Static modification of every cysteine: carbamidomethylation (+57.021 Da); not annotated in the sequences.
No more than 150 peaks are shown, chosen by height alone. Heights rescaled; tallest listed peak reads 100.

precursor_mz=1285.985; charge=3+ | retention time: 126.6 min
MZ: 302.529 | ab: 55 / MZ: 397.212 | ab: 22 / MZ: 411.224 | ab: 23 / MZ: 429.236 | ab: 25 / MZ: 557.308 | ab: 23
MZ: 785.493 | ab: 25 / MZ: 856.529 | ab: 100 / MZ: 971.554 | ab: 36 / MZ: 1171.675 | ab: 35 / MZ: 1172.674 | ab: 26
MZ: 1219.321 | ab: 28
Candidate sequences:
- ILDSVFAGLAFYDGDGALVNDMAESITVDAPNKVTVK (confidence 0.60)
Peak assignments: y8 856.53 | y9 971.55 | y11 1171.68 | y11 iso1 1172.67 | b4 429.24 | y7 785.49 | b4-H2O 411.22

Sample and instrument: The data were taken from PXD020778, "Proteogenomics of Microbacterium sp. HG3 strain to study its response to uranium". Derived from Microbacterium sp. Sample conditions: strain: HG3. Cleavage enzyme: trypsin. Measured on Q Exactive HF.